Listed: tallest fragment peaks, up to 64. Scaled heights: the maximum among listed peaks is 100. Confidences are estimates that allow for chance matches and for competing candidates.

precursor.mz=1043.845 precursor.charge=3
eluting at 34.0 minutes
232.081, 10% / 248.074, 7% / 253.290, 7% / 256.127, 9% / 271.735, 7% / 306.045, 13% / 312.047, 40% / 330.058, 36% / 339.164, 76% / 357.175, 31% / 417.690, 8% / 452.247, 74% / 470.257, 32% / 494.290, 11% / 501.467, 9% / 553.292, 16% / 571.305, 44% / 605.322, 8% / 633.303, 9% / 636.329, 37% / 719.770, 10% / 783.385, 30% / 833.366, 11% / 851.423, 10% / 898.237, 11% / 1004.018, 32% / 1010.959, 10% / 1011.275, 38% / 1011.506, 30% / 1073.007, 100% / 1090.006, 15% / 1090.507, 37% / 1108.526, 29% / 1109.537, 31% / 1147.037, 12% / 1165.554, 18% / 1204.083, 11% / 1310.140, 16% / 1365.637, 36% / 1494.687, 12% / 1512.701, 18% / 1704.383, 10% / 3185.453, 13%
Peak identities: 494.29: y4+; 1165.55: y9+; 1365.64: y11+ +AE; 1512.70: y12+ +F; 1073.01: y18++; 1108.53: y19++ +A; 256.13: b3+ +[+27.9949]-GLG; 357.18: b4+ +T; 470.26: b5+ +I; 571.31: b6+ +T; 605.32: y5-NH3+; 1494.69: y12-H2O+; 339.16: b4-H2O+; 452.25: b5-H2O+; 553.29: b6-H2O+; 783.39: b8-H2O+; 633.30: internal-PAGPFY
Potential peptides:
* [+27.9949]-GLGTITTEIAPAGPFYFAEDYHQQYLAK - 40%
Observed mass: 3128.513 Da

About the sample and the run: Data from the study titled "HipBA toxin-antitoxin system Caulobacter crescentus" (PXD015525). The sample material stems from Caulobacter vibrioides NA1000. Sample details: strain: NA1000; material: cells; genotype: wild type; time: exponential phase; medium: PYE; extract: SCX fraction, IMAC phosphopeptide enrichment. Digest: trypsin. Precursors were fragmented using HCD; instrument: Q Exactive.